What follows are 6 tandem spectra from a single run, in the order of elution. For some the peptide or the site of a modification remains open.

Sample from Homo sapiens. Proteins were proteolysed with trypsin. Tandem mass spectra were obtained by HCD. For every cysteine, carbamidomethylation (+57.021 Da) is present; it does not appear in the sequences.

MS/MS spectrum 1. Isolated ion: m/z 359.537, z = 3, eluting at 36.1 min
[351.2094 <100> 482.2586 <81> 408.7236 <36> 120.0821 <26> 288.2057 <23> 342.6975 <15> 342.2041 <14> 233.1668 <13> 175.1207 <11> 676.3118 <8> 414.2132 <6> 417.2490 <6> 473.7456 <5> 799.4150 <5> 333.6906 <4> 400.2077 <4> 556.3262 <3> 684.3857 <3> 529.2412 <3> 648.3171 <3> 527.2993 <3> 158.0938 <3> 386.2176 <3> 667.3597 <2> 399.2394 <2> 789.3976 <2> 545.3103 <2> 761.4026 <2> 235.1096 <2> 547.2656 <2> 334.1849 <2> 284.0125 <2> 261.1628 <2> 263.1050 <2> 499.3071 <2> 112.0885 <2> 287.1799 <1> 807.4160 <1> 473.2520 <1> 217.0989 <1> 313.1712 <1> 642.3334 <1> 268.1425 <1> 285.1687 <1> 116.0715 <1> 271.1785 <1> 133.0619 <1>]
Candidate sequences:
1) LFDQRELR	99%
Monoisotopic mass: 1075.5774 Da
Measured neutral mass: 1075.589 Da
Ion assignments: {"175.12": "y1", "288.21": "y2", "417.25": "y3", "287.18": "y4²⁺", "351.21": "y5²⁺", "408.72": "y6²⁺", "482.26": "y7²⁺", "261.16": "b2", "789.40": "b6", "158.09": "y1-NH3", "271.18": "y2-NH3", "399.24": "y3-H2O", "556.33": "y4-NH3", "684.39": "y5-NH3", "342.20": "y5-H2O²⁺", "342.70": "y5-NH3²⁺", "799.42": "y6-NH3", "400.21": "y6-NH3²⁺", "473.25": "y7-H2O²⁺", "473.75": "y7-NH3²⁺", "233.17": "a2", "761.40": "a6", "235.11": "FD-CO internal", "263.11": "FD internal", "285.17": "QR internal", "414.21": "QRE internal", "527.30": "QREL internal", "529.24": "DQRE internal", "547.27": "FDQR internal", "112.09": "R-NH3 immonium", "120.08": "F immonium"}

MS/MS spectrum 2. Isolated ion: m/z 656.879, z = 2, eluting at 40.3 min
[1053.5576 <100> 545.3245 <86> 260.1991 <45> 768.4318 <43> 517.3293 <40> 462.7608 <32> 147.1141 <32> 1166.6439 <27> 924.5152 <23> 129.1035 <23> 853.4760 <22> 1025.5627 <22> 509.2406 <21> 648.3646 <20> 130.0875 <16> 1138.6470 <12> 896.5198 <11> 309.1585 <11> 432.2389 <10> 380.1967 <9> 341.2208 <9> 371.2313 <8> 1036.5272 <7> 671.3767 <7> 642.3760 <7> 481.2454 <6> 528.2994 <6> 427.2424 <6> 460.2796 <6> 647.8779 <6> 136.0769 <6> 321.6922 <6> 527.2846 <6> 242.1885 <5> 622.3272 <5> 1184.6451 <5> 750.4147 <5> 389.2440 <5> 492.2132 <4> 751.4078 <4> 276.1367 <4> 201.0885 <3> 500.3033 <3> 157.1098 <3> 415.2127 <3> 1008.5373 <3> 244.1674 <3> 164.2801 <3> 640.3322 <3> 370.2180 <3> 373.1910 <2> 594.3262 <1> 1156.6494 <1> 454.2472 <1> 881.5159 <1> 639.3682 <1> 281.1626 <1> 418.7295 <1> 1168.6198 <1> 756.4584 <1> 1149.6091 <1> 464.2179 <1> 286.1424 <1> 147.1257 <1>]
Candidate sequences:
1) RMEKKRSHLK	75%
Measured neutral mass: 1311.743 Da
Ion assignments: {"147.11": "y1", "260.20": "y2", "1156.65": "y9", "1053.56": "b8", "527.28": "b8²⁺", "1166.64": "b9", "130.09": "y1-NH3", "1138.65": "y9-H2O", "1036.53": "b8-NH3", "1149.61": "b9-NH3", "1025.56": "a8", "647.88": "precursor-H2O²⁺", "648.36": "precursor-NH3²⁺"}

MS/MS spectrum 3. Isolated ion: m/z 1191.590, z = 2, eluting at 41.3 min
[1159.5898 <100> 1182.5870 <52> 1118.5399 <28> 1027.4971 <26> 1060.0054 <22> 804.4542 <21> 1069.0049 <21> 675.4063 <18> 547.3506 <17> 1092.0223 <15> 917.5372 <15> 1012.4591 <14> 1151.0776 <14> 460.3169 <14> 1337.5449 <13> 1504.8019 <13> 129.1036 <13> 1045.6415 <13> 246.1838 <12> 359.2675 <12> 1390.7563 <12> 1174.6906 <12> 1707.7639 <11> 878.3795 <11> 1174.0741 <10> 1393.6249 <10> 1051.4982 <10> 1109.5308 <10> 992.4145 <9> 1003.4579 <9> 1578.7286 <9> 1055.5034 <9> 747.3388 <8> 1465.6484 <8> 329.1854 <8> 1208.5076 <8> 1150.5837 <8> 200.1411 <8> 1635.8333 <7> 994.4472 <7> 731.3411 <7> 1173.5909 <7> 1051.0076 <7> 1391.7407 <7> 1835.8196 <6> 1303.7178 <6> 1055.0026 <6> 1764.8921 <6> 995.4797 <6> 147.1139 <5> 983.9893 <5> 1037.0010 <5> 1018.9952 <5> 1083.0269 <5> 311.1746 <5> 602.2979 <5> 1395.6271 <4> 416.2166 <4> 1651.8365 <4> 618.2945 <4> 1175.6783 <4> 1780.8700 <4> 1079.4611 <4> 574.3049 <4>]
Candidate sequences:
1) AKESWEM[Oxidation]NSEEKLEQSTIVK	99%
Monoisotopic mass: 2381.1421 Da
Measured neutral mass: 2381.165 Da
Ion assignments: {"147.11": "y1", "246.18": "y2", "359.27": "y3", "460.32": "y4", "547.35": "y5", "675.41": "y6", "804.45": "y7", "917.54": "y8", "1045.64": "y9", "1174.69": "y10", "1303.72": "y11", "1390.76": "y12", "1504.80": "y13", "1651.84": "y14", "1780.87": "y15", "983.99": "y16²⁺", "1027.50": "y17²⁺", "1092.02": "y18²⁺", "200.14": "b2", "329.19": "b3", "416.22": "b4", "602.30": "b5", "731.34": "b6", "878.38": "b7", "992.41": "b8", "1079.46": "b9", "1208.51": "b10", "1337.54": "b11", "1465.65": "b12", "1578.73": "b13", "1707.76": "b14", "1835.82": "b15", "1012.46": "b17²⁺", "1069.00": "b18²⁺", "1118.54": "b19²⁺", "129.10": "y1-H2O", "1019.00": "y17-NH3²⁺", "1083.03": "y18-H2O²⁺", "311.17": "b3-H2O", "1003.46": "b17-H2O²⁺", "1060.01": "b18-H2O²⁺", "1109.53": "b19-H2O²⁺", "574.30": "a5", "1159.59": "precursor-CH4SO²⁺", "1182.59": "precursor-H2O²⁺"}

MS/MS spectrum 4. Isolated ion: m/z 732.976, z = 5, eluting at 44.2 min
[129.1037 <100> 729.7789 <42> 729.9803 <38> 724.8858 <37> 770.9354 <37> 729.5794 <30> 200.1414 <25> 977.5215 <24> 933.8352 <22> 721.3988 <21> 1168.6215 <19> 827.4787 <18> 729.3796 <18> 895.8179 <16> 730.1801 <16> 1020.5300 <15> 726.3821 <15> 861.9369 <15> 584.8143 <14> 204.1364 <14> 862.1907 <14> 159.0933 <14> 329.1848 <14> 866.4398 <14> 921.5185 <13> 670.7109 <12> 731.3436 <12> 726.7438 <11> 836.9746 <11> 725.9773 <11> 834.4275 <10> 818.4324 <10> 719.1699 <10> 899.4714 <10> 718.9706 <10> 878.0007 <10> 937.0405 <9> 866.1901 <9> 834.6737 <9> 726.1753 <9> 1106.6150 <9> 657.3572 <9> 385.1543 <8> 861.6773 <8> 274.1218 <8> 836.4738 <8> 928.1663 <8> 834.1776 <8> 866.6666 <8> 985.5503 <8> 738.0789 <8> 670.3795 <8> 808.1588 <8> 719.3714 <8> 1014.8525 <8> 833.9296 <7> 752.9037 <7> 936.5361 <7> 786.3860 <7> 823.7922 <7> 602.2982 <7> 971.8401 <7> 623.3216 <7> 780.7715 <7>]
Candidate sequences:
1) AKESWEMNSEEKLEQSTIVKERGTVYFKEGK	99%
Monoisotopic mass: 3659.8141 Da
Measured neutral mass: 3659.844 Da
Ion assignments: {"204.14": "y2", "657.36": "y11²⁺", "721.40": "y12²⁺", "770.94": "y13²⁺", "827.48": "y14²⁺", "878.00": "y15²⁺", "921.52": "y16²⁺", "985.55": "y17²⁺", "1106.62": "y19²⁺", "738.08": "y19³⁺", "780.77": "y20³⁺", "823.79": "y21³⁺", "895.82": "y23³⁺", "933.84": "y24³⁺", "977.52": "y25³⁺", "1020.53": "y26³⁺", "200.14": "b2", "329.18": "b3", "602.30": "b5", "731.34": "b6", "129.10": "y1-H2O", "729.38": "precursor-H2O⁵⁺", "729.58": "precursor-NH3⁵⁺", "159.09": "W immonium", "729.78": "precursor-NH3⁵⁺ isotope", "729.98": "precursor-NH3⁵⁺ 2nd isotope", "730.18": "precursor-NH3⁵⁺ 3rd isotope"}

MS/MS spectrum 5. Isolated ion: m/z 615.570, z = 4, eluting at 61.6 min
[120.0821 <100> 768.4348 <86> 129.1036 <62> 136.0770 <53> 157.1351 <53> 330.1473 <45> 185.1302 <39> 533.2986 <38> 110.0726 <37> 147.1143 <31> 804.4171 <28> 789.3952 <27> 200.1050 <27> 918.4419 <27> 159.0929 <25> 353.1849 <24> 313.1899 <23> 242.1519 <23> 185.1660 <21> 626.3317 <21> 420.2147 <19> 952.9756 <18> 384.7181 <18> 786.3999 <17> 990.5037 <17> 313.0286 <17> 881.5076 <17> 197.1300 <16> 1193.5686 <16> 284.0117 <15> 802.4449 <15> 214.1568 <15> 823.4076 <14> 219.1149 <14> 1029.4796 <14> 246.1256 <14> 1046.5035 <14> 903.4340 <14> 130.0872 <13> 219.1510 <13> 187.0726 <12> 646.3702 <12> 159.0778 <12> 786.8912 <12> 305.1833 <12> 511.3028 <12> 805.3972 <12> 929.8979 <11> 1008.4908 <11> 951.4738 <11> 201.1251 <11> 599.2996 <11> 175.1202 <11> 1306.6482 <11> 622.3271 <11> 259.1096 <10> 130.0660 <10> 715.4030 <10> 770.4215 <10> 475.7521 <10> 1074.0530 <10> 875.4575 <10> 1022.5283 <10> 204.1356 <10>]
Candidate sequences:
1) LAQLQ[Deamidated]VAYHQLFQEYDNHIK	85%
2) LAQLQVAYHQLFQEYDNHIK picked at isotope +1	10%
Monoisotopic mass: 2458.2281 Da
Measured neutral mass: 2458.251 Da
Ion assignments for the leading candidate: {"147.11": "y1", "511.30": "y4", "626.33": "y5", "789.40": "y6", "918.44": "y7", "1046.50": "y8", "1193.57": "y9", "1306.65": "y10", "903.43": "y14²⁺", "952.98": "y15²⁺", "185.13": "b2", "313.19": "b3", "129.10": "y1-H2O", "130.09": "y1-NH3", "1029.48": "y8-NH3", "1008.49": "y16-H2O²⁺", "157.14": "a2", "110.07": "H immonium", "120.08": "F immonium", "136.08": "Y immonium"}

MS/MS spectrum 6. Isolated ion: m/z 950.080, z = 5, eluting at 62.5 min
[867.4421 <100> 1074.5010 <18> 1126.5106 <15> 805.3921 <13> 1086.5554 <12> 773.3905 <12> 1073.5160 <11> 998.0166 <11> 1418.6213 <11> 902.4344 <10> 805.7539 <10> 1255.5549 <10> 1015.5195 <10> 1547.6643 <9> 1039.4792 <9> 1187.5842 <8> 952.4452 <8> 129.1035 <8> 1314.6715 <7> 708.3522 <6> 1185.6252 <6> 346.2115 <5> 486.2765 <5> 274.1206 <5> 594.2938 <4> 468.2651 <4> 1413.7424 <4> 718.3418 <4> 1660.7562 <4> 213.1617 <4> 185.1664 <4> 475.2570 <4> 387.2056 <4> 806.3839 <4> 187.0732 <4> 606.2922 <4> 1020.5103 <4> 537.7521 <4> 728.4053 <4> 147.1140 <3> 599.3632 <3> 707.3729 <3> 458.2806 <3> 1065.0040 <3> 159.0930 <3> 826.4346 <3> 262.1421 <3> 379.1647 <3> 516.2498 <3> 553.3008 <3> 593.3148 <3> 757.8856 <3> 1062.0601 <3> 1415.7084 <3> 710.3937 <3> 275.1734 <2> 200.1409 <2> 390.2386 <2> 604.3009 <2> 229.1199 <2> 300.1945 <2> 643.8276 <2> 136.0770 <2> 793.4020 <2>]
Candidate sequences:
1) [Acetyl]-ERGTVYFKEGKYKQALLQYKKIVSWLEYESSFSNEEAQK	90%
Monoisotopic mass: 4745.4017 Da
Measured neutral mass: 4745.364 Da
Ion assignments: {"147.11": "y1", "275.17": "y2", "346.21": "y3", "475.26": "y4", "604.30": "y5", "718.34": "y6", "952.45": "y8", "1039.48": "y9", "1126.51": "y10", "1255.55": "y11", "1418.62": "y12", "1547.66": "y13", "1660.76": "y14", "1073.52": "y18²⁺", "129.10": "y1-H2O", "1065.00": "y18-NH3²⁺", "300.19": "IVS internal", "387.21": "SWL internal", "486.28": "IVSW internal", "516.25": "SWLE internal", "136.08": "Y immonium", "159.09": "W immonium"}